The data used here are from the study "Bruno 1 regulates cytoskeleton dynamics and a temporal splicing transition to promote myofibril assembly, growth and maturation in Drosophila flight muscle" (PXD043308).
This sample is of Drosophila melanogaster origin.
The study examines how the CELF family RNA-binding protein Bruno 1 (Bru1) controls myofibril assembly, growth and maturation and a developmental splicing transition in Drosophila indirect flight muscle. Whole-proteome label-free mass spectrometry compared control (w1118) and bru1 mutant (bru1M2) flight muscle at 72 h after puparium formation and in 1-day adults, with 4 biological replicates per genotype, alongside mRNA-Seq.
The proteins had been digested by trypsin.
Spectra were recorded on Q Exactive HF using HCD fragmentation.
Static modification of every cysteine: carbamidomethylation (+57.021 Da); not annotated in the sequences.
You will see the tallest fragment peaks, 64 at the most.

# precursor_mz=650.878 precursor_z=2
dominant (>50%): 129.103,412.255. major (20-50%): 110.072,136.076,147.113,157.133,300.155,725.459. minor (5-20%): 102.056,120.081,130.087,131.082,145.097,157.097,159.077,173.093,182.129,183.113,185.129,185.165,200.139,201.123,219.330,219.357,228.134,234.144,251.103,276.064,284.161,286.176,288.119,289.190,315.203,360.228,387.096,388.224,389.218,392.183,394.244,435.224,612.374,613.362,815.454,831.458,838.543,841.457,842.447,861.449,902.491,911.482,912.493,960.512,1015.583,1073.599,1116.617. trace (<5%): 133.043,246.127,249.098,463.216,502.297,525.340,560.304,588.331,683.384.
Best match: ALDYLLSLPPAK (prob. 0.99)
Modified residues: none | Theoretical neutral mass: 1299.7438 Da | Cleavages seen: 9 of 11 | Protein's organism: Drosophila melanogaster | Precursor neutral mass: 1299.741 Da | Order not shown by the fragments: A1-L2, P10-A11
Annotation: y4 (412.255) | y1-H2O (129.103) | a2 (157.133) | b3 (300.155) | y7 (725.459) | immonium Y (136.076) | y1 (147.113) | b2 (185.129) | y2-H2O (200.139) | y6 (612.374) | y1-NH3 (130.087) | y3 (315.203) | int LDY (392.183) | y8 (838.543) | y4-H2O (394.244) | a4 (435.224) | y2-NH3 (201.123) | y10 (1116.617) | b4 (463.216) | y5 (525.340)